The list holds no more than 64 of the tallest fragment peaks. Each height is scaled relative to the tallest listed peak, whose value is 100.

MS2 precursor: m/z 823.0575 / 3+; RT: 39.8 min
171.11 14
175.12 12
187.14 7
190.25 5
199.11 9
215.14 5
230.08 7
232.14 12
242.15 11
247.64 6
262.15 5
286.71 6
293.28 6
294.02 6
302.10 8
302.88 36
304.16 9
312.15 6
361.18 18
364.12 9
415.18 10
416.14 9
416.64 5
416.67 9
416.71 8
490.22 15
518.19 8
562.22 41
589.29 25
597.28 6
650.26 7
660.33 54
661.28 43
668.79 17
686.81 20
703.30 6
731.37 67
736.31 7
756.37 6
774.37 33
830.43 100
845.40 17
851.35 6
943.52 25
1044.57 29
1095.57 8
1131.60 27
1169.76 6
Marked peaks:
| m/z | ion |
|---|---|
| 175.12 | y1 |
| 232.14 | y2 |
| 361.18 | y3 |
| 490.22 | y4 |
| 589.29 | y5 |
| 660.33 | y6 |
| 731.37 | y7 |
| 830.43 | y8 |
| 943.52 | y9 |
| 1044.57 | y10 |
| 1131.60 | y11 |
| 199.11 | b2 |
| 415.18 | b4 |
| 562.22 | b5 |
| 661.28 | b6 |
| 774.37 | b7 |
| 845.40 | b8 |
| 597.28 | b6-CH4SO |
| 171.11 | a2 |
| 187.14 | int. TI-CO |
| 215.14 | int. TI |
| 230.08 | int. DN |
| 242.15 | int. VAA |
| 302.10 | int. ADD |
| 364.12 | int. SEM[Oxidation] |
| 416.14 | int. ADDN |
Likeliest peptide: [Delta:H(2)C(2)]-TASEM[Oxidation]VLADDNFSTIVAAVEEGR (high, 85%)
Modifications: an acetaldehyde adduct on the N-terminus and oxidation on M5 | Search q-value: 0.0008 | Stretches of unproven order: T1-A2, S3-E4, D9-F12

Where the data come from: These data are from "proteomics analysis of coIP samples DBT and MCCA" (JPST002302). In terms of species, the sample is from Mus musculus. The sample: genotype: wild type; treatment: anti-MCCA antibody pull-down. Digestion: trypsin. Spectra were acquired by HCD fragmentation; the instrument was Q Exactive.